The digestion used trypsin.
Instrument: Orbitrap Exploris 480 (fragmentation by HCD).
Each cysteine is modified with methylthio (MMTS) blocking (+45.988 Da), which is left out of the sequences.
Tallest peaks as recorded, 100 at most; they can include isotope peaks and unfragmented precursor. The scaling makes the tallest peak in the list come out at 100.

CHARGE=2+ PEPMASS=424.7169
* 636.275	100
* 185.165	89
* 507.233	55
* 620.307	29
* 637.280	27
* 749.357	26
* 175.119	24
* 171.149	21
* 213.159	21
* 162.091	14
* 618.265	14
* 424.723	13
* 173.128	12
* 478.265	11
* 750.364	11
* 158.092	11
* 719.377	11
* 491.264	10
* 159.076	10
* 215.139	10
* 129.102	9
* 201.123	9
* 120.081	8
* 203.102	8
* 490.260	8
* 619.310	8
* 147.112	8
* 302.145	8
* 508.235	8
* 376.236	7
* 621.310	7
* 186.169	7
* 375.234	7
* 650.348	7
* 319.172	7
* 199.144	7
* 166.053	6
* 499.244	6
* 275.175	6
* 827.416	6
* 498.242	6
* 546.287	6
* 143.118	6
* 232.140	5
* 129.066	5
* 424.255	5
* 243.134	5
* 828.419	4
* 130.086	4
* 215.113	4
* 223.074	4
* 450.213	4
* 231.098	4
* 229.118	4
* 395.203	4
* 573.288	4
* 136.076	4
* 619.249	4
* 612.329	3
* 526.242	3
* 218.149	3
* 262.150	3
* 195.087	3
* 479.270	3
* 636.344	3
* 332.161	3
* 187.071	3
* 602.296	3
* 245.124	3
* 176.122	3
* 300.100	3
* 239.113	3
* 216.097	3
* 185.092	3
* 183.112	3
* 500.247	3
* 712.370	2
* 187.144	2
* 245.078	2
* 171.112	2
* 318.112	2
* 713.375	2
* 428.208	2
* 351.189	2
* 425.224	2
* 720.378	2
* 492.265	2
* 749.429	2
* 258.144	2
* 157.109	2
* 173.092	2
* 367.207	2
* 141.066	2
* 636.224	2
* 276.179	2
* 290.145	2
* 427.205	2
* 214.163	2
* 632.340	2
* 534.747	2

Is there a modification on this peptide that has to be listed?
No, none.

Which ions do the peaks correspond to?
y1-H2O+ = 157.109 | y1-NH3+ = 158.092 | EG-CO internal = 159.076 | y1+ = 175.119 | y1+ iso1 = 176.122 | a2+ = 185.165 | a2+ iso1 = 186.169 | EG internal = 187.071 | b2+ = 213.159 | b2+ iso1 = 214.163 | y2-NH3+ = 215.113 | LE-CO internal = 215.139 | y2+ = 232.140 | LE internal = 243.134 | EGM-H2O internal = 300.100 | y3-NH3+ = 302.145 | EGM internal = 318.112 | y3+ = 319.172 | y4+ = 450.213 | y5+ = 507.233 | y5+ iso1 = 508.235 | y6-H2O+ = 618.265 | y6-NH3+ = 619.249 | y6+ = 636.275 | y6+ iso1 = 637.280 | y7+ = 749.357 | y7+ iso1 = 750.364

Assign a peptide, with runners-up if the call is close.
VLEGMSGR
Confidence in the match: 0.99

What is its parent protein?
UBA domain-containing protein (Mp_5g12800, A0AAF6BHQ9), residues 153 to 160 (shared; other genes: 1).